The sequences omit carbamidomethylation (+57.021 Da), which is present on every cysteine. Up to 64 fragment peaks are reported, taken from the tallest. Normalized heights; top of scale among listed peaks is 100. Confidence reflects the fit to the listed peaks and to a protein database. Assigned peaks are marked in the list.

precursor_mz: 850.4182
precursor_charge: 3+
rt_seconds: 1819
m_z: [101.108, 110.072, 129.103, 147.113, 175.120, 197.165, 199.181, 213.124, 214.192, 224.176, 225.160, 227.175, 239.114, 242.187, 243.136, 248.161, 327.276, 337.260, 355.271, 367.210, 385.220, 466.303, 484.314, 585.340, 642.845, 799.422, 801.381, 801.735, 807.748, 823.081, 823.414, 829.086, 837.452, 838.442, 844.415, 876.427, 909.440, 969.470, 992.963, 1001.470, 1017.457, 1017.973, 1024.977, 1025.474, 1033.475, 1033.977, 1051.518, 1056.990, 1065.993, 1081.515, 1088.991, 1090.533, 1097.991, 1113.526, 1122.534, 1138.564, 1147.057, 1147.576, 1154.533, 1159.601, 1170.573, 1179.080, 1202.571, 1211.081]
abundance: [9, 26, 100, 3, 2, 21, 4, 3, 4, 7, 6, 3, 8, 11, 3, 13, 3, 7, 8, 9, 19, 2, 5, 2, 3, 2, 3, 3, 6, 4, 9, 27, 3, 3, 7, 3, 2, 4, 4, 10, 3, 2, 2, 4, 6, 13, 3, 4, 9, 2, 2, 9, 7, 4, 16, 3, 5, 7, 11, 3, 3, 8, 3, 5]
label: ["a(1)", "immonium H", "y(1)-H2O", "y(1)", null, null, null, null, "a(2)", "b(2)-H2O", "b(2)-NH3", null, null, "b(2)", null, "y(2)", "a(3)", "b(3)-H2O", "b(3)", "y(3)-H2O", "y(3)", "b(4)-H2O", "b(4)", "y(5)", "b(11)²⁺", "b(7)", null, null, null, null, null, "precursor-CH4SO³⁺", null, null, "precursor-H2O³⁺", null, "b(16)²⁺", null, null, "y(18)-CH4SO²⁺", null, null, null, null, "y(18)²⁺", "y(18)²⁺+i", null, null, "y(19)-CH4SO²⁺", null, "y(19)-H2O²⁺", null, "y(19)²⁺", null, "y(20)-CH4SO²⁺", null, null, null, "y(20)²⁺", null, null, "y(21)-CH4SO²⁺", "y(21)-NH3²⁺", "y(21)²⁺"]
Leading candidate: KLLEGEESRLESGM(ox)QNM(ox)SIHTK (almost certain)
Modified residues: oxidation on M14 and oxidation on M17
Chemical formula: C104H177N31O39S2
Monoisotopic mass: 2548.2261 Da
Share of listed intensity explained: 72%
Backbone bonds with an ion: 11 of 21
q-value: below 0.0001
Protein match: Keratin, type II cytoskeletal 8 (KRT8, P05787)
Residues: 393-414
Observed mass: 2548.233 Da
Stretches of unproven order: G5-E7, S8-E11, S12-N16, S18-I19

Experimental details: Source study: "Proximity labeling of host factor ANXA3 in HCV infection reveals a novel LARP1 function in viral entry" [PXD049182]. Recorded for this sample: organism: Homo sapiens; hepatitis C virus; strain: Huh7.5; material: cell lysate streptavidin pull-down; extract: biotinylated proteins, streptavidin enrichment, in-gel trypsin digest. Protein cleavage by trypsin. The instrument was Q Exactive, and the fragmentation method was HCD.